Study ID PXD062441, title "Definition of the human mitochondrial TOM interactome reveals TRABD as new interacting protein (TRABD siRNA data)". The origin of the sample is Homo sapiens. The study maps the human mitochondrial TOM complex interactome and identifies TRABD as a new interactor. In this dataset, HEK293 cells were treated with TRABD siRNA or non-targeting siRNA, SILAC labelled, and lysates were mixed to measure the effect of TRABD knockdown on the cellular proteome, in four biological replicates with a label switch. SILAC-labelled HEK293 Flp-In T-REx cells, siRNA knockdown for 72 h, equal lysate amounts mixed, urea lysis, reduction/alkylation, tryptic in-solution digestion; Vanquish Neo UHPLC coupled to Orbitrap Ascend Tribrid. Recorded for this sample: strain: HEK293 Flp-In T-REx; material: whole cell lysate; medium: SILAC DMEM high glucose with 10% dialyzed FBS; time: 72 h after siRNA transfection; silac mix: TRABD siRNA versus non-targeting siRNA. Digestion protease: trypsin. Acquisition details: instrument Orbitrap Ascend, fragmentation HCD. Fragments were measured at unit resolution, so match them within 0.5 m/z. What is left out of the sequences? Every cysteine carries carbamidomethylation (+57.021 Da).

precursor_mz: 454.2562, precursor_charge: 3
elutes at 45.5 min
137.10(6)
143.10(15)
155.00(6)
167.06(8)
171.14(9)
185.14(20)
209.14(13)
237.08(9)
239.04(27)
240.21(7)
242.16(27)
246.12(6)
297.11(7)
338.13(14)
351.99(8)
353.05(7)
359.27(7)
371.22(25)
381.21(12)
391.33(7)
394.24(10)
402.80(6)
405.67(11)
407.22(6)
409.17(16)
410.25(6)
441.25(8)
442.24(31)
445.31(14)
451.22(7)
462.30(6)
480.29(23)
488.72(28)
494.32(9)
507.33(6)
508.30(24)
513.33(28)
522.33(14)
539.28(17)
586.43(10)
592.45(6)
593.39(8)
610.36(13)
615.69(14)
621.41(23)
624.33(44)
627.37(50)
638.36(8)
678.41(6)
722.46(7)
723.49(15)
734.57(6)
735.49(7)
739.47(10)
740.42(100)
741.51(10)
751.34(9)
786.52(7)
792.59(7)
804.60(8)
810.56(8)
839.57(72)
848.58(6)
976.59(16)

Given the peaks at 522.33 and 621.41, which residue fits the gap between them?
The observed gap, 99.08, agrees with the residue mass of valine (V), 99.07.

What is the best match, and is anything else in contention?
LGITHVLNAAEGR(+10.01), 99%

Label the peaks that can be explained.
y1 = 185.14; y2 = 242.16; y3 = 371.22; y4 = 442.24; y5 = 513.33; y6 = 627.37; y7 = 740.42; y8 = 839.57; y9 = 976.59; y9++ = 488.72; y10++ = 539.28; y12++ = 624.33; b2 = 171.14; b5 = 522.33; b6 = 621.41; b7 = 734.57; b8 = 848.58; y1-H2O = 167.06; y6-NH3 = 610.36; y7-H2O = 722.46; a2 = 143.10; a5 = 494.32; y7 iso1 = 741.51